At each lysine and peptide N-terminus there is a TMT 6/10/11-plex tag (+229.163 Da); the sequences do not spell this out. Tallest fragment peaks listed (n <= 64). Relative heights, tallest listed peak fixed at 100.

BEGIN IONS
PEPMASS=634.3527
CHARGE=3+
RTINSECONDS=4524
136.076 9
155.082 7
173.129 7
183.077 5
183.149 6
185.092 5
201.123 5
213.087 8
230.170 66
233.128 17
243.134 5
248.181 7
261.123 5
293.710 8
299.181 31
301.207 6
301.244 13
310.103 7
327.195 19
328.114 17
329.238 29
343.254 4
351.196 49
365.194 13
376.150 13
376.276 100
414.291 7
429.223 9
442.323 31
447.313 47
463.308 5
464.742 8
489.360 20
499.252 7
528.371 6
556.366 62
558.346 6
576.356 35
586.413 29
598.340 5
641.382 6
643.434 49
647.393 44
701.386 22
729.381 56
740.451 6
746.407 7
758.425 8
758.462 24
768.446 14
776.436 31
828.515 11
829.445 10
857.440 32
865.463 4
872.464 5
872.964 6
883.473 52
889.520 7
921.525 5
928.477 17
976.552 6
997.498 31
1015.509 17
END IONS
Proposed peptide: VLNPDDPYDGPIK (high, 99%)
Modifications: only the fixed ones
Bonds covered: 11 of 12
Source protein: Aspartyl-tRNA synthetase, mitochondrial, isoform D (AspRS-m, M9PDL2)
Protein positions: 385-397
Taxon: Drosophila melanogaster
Measured neutral mass: 1900.036 Da
Peak assignments: immonium Y = 136.076, tag ion = 230.170, y3^2 = 293.710, a1 = 301.244, int PDD = 328.114, b1 = 329.238, int DPY = 376.150, y1 = 376.276, b2 = 442.323, y2 = 489.360, a3 = 528.371, b3 = 556.366, y3 = 586.413, y4 = 643.434, y5-H2O = 740.451, y5 = 758.462, b5 = 768.446, b6-H2O = 865.463, b6 = 883.473, y6 = 921.525

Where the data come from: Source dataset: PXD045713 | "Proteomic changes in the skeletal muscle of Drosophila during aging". The sample comes from Drosophila melanogaster. Conditions of this sample: run type: fraction series; strain: w1118; material: thorax (skeletal muscle), male; mixed conditions: age 1 week and 8 weeks; fraction: 13. Proteins were proteolysed with trypsin. Spectra from Orbitrap Fusion, fragmentation method HCD.